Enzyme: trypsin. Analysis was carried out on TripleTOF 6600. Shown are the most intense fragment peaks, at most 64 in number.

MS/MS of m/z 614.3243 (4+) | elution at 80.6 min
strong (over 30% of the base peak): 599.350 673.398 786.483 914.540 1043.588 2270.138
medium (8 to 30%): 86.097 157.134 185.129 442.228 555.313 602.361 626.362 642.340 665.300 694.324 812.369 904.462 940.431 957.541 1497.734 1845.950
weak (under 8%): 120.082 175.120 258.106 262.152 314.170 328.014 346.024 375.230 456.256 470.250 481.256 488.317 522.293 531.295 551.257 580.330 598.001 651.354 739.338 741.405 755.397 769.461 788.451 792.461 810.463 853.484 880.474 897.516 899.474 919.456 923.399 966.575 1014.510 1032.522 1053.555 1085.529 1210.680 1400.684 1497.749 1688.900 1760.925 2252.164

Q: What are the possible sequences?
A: AIEIKAPSFPESVADGTVATWHK
Conf.: 0.99

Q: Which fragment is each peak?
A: y3 470.250, y5 642.340, y6 741.405, y8 899.474, y9 1014.510, y10 1085.529, y13 1400.684, y14 1497.734, y21 2270.138, b2 185.129, b3 314.170, b8 810.463, b9 957.541, y21-H2O 2252.164, b8-H2O 792.461, a2 157.134, imm. L/I 86.097, imm. F 120.082
Apparently also in the isolation window: AKTFDMPLQFNNFRD (3+, m/z 615.30): y4 551.257, y5 665.300, b6 694.324, y6 812.369, b8 904.462, y7 940.431, b9 1032.522